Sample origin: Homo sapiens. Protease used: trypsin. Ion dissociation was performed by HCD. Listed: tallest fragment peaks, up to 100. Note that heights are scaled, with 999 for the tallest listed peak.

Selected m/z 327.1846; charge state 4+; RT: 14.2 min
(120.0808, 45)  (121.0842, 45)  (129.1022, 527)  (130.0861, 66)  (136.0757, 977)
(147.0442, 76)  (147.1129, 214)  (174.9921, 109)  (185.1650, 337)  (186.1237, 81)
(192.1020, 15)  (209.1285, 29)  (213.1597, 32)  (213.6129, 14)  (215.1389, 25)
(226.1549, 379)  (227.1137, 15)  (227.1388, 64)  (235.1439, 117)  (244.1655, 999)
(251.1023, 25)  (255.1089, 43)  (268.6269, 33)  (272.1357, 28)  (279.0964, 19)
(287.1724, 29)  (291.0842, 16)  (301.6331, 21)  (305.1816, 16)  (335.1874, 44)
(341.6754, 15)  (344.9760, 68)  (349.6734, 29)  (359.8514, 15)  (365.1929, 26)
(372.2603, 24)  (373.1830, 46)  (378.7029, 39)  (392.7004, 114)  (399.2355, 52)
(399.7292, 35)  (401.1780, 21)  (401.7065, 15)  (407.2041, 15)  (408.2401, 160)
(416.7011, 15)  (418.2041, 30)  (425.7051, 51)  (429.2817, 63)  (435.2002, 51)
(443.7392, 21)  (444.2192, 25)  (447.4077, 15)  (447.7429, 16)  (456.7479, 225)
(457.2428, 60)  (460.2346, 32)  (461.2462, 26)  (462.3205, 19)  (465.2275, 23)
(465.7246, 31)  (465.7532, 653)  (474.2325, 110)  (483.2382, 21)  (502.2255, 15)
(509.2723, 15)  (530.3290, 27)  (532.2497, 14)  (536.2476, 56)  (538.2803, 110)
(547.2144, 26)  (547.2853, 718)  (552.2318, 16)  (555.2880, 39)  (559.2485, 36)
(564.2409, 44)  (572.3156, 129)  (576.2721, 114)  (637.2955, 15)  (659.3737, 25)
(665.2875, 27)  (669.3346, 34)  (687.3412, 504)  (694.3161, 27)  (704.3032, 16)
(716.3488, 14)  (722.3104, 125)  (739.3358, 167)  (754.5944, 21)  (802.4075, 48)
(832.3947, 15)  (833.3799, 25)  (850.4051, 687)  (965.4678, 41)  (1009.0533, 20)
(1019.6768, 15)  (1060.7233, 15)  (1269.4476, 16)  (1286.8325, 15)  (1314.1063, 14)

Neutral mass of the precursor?
Taking the proton mass 1.00728 off the m/z and then multiplying by 4 gives 1304.709 Da.

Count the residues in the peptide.
Residue count: 11.

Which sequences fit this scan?
LVYDRETGKPK
Confidence: 99%

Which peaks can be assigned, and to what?
147.1129: y1
244.1655: y2
372.2603: y3
429.2817: y4
530.3290: y5
659.3737: y6
408.2401: y7^2
465.7532: y8^2
547.2853: y9^2
365.1929: y9^3
213.1597: b2
129.1022: y1-18
130.0861: y1-17
226.1549: y2-18
227.1388: y2-17
399.2355: y7-18^2
399.7292: y7-17^2
456.7479: y8-18^2
457.2428: y8-17^2
538.2803: y9-18^2
185.1650: a2
186.1237: int GK
251.1023: int YD-28
272.1357: int DR
279.0964: int YD
287.1724: int TGK
401.1780: int DRE
435.2002: int YDR
444.2192: int RETG
502.2255: int DRET
564.2409: int YDRE
136.0757: immonium Y